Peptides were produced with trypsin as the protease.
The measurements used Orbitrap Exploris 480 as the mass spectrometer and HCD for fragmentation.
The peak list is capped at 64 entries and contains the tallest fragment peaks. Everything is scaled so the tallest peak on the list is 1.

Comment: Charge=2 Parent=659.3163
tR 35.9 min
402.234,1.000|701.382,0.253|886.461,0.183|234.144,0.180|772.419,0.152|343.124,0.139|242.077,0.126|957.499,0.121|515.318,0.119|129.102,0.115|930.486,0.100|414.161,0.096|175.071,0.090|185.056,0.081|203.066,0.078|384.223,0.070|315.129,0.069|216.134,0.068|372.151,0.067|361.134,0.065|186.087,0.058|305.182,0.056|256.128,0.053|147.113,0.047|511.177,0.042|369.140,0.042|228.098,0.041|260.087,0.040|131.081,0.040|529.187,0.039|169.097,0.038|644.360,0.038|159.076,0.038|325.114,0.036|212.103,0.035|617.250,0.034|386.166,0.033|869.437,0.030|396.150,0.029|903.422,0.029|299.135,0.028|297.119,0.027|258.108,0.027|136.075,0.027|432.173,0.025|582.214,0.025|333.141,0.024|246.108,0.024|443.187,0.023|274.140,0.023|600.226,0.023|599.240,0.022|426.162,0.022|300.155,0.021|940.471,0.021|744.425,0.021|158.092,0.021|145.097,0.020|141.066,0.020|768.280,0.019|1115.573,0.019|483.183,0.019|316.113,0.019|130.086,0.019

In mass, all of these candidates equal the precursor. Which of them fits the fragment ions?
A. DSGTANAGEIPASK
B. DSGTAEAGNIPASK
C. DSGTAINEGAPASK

DSGTANAGEIPASK (A). Counting the matched b and y ions gives 16 for A, 12 for B and 11 for C.

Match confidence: confident
Explained peaks:
y1+	147.113
y2+	234.144
y3+	305.182
y4+	402.234
y5+	515.318
y6+	644.360
y7+	701.382
y8+	772.419
y9+	886.461
y10+	957.499
y12+	1115.573
b2+	203.066
b3+	260.087
b4+	361.134
b5+	432.173
b7+	617.250
y1-H2O+	129.102
y1-NH3+	130.086
y2-H2O+	216.134
y4-H2O+	384.223
y9-NH3+	869.437
y10-NH3+	940.471
b2-H2O+	185.056
b3-H2O+	242.077
b4-H2O+	343.124
b5-H2O+	414.161
b6-NH3+	529.187
b7-H2O+	599.240
b7-NH3+	600.226
a2+	175.071
a4+	333.141
int. GT-CO	131.081
int. GT-H2O	141.066
int. AN-CO	158.092
int. GT	159.076
int. PA	169.097
int. AN	186.087
int. SGT-H2O	228.098
int. SGT	246.108
int. PAS	256.128
int. AGE	258.108
int. GEI	300.155
int. NAGE	372.151